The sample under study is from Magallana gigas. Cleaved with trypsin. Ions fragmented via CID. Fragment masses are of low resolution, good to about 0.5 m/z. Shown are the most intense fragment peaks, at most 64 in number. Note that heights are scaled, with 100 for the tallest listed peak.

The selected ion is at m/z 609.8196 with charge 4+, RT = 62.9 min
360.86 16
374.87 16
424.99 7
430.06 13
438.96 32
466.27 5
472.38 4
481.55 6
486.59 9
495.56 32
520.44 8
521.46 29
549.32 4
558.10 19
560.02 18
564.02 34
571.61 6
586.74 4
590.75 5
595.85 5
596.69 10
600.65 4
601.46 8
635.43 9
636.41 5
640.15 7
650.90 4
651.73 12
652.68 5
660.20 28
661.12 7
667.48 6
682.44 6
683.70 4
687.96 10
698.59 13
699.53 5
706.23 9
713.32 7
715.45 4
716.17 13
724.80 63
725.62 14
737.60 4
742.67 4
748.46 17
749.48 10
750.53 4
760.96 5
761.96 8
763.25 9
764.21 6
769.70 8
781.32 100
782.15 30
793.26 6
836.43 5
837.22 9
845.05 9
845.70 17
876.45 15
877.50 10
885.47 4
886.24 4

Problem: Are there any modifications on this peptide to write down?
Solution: None to report.

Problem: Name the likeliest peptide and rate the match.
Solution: SRFEDIQLEQKPLGQFMLEK
Confidence: high, 99%

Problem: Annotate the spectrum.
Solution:
y5: 667.48
y11^2: 660.20
y12^2: 724.80
y13^2: 781.32
y14^2: 845.05
y14^3: 564.02
b5: 635.43
b6: 748.46
b6^2: 374.87
b7: 876.45
b7^2: 438.96
b8^2: 495.56
b9^2: 560.02
b11^2: 687.96
y4 or b4: 520.44
b5 M+1: 636.41
b6 M+1: 749.48
b7 M+1: 877.50

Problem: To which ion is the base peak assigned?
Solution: m/z 781.32 is labelled y13^2, which refers to the last 13 residues (LEQKPLGQFMLEK), charge 2+.

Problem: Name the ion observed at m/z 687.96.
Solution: Assignment for m/z 687.96: b11^2, i.e. the first 11 residues (SRFEDIQLEQK), charge 2+.